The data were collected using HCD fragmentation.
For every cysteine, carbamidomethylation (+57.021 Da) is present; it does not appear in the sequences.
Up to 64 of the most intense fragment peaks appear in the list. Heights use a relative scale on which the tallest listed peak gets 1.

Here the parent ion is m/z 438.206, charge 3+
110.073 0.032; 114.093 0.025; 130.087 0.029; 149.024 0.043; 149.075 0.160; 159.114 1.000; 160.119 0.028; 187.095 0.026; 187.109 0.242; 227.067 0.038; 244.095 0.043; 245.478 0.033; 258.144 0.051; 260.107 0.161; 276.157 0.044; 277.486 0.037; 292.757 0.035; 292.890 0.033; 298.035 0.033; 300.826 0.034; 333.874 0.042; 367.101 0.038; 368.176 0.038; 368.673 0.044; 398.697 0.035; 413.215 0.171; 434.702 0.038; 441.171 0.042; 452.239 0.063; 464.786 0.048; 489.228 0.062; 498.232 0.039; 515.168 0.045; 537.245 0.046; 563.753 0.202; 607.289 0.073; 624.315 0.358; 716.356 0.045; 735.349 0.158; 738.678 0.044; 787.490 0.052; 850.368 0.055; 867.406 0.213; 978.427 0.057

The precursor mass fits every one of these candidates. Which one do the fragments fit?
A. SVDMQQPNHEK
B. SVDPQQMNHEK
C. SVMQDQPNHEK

Result: C, SVMQDQPNHEK.

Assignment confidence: confident
Peak labels: 159.114 -> a2; 624.315 -> y5; 187.109 -> b2; 867.406 -> y7; 563.753 -> y9^2+; 413.215 -> y3; 260.107 -> MQ internal; 735.349 -> y6-NH3; 607.289 -> y5-NH3; 489.228 -> y8-H2O^2+; 978.427 -> y8-NH3; 850.368 -> y7-NH3; 258.144 -> y2-H2O; 276.157 -> y2; 244.095 -> QD internal; 498.232 -> y8^2+; 368.176 -> y6-NH3^2+; 110.073 -> imm(H); 130.087 -> y1-NH3; 160.119 -> a2 isotope